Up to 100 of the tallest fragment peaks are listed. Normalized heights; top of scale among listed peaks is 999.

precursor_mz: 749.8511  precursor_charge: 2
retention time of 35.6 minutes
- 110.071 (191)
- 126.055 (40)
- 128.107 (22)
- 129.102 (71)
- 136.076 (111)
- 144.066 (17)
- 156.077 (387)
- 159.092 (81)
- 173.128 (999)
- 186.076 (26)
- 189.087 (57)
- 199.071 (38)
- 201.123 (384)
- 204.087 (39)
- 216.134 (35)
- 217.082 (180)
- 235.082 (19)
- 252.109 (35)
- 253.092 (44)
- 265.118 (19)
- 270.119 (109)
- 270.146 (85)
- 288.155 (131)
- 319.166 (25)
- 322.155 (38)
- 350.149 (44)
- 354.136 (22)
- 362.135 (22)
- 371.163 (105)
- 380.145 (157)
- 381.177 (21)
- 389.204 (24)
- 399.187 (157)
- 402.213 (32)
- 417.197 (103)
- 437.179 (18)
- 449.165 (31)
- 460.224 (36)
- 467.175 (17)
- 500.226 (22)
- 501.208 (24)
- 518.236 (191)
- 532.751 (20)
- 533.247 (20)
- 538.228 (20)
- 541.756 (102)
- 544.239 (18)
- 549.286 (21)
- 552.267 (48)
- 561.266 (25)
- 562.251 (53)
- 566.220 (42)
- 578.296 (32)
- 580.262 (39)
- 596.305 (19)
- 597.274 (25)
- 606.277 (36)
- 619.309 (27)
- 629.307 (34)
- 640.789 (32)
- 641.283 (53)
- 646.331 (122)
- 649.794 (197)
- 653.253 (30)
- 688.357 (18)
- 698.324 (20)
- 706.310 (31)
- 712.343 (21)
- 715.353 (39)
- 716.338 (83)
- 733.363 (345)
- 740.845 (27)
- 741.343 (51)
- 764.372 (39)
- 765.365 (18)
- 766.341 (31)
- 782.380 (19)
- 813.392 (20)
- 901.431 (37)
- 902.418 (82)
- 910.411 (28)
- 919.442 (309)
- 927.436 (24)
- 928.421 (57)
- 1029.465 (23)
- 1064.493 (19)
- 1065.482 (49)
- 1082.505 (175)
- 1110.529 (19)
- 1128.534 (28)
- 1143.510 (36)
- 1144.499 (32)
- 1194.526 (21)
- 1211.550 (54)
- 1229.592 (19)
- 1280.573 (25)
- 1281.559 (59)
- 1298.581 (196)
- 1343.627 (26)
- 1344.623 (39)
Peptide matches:
1. SISEYWSKFTNH | 99%
Modified residues: none
Formula: C69H95N17O21
Theoretical neutral mass: 1497.6888 Da
Precursor error: -0.8 ppm
Bond coverage: 10 of 11
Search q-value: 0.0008
Source protein: Uncharacterized protein LOC108253501 (LOC108253501, A0A1S4ELN8)
Position in protein: 24-35
Organism: Diaphorina citri
Order not fixed by the main ion series: S1-I2
Peak identities: 110.071 is H immonium, 136.076 is Y immonium, 156.077 is y1, 159.092 is W immonium, 173.128 is a2, 189.087 is int(SE-CO), 199.071 is int(SE-H2O), 201.123 is b2, 216.134 is int(SK), 217.082 is int(SE), 252.109 is y2-H2O, 253.092 is y2-NH3, 270.119 is y2, 270.146 is b3-H2O, 288.155 is b3, 322.155 is int(YW-CO), 350.149 is int(YW), 362.135 is int(SEY-H2O), 371.163 is y3, 380.145 is int(SEY), 389.204 is a4, 399.187 is b4-H2O, 402.213 is int(WSK), 417.197 is b4, 437.179 is int(YWS), 460.224 is y7 2+, 500.226 is y4-H2O, 501.208 is y4-NH3, 518.236 is y4, 532.751 is y8-H2O 2+, 533.247 is y8-NH3 2+, 541.756 is y8 2+, 549.286 is int(WSKF), 552.267 is a5, 562.251 is b5-H2O, 580.262 is b5, 597.274 is y9-H2O 2+, 606.277 is y9 2+, 629.307 is y5-NH3, 640.789 is y10-H2O 2+, 641.283 is y10-NH3 2+, 646.331 is y5, 649.794 is y10 2+, 715.353 is y6-H2O, 716.338 is y6-NH3, 733.363 is y6, 740.845 is p-H2O 2+, 741.343 is p-NH3 2+, 766.341 is b6, 901.431 is y7-H2O, 902.418 is y7-NH3, 919.442 is y7, 1064.493 is y8-H2O, 1065.482 is y8-NH3, 1082.505 is y8, 1110.529 is b9-H2O, 1128.534 is b9, 1194.526 is y9-NH3, 1211.550 is y9, 1229.592 is b10, 1280.573 is y10-H2O, 1281.559 is y10-NH3, 1298.581 is y10, 1343.627 is b11, 1344.623 is b11 13C

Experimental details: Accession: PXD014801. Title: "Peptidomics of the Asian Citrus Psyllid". The sample under study is from Diaphorina citri. The peptides were measured without protease digestion. The data come from Orbitrap Fusion Lumos.